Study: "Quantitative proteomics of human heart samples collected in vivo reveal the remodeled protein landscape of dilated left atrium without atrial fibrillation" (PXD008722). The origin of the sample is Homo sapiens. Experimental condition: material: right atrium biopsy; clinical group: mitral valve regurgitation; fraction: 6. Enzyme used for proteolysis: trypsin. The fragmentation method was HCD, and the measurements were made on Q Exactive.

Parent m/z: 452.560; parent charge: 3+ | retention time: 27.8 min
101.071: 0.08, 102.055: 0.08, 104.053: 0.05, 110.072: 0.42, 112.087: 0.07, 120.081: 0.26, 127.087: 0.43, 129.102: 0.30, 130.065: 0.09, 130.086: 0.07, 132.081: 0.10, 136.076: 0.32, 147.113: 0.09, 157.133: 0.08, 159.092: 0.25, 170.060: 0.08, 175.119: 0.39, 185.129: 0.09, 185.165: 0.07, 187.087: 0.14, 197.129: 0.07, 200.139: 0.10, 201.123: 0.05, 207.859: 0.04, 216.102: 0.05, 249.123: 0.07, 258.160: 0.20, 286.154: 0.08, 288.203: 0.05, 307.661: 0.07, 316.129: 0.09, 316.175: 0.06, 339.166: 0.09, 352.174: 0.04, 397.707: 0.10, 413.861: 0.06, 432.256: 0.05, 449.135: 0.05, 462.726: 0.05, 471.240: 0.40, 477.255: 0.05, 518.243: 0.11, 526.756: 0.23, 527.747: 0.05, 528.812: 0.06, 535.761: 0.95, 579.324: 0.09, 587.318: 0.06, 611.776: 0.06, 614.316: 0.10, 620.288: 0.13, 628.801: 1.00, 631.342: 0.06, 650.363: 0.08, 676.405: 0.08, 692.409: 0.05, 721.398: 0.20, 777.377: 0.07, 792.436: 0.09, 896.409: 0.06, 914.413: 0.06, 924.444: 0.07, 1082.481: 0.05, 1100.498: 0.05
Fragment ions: {"y8++": 628.801, "y7++": 535.761, "imm H": 110.072, "y6++": 471.240, "y1+": 175.119, "imm Y": 136.076, "imm F": 120.081, "imm W": 159.092, "y7-H2O++": 526.756, "a2+": 258.160, "y8-NH3++": 620.288, "y4-NH3+": 614.316, "y5++": 397.707, "int(WE)": 316.129, "b2+": 286.154, "imm E": 102.055, "y6-NH3+": 924.444, "y5-NH3+": 777.377, "imm R-NH3": 112.087, "y4-NH3++": 307.661, "y4+": 631.342, "y4++": 316.175, "y3-NH3+": 477.255, "y6-NH3++": 462.726}
Ranking:
  VWEFYHYRR, probability 99%
Formula: C66H86N18O14
Calculated mass: 1354.6571 Da
Matched intensity: 61%
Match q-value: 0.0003
Protein match: NAD-dependent protein deacylase sirtuin-5, mitochondrial (SIRT5, Q9NXA8)
Organism: Homo sapiens
Measured neutral mass: 1354.658 Da
Another precursor seems to contribute: LAAAFAVSR, charge 2, m/z 453.26; its peaks: b2+ 185.129, y4+ 432.256, y5+ 579.324, y6+ 650.363, y7+ 721.398, y8+ 792.436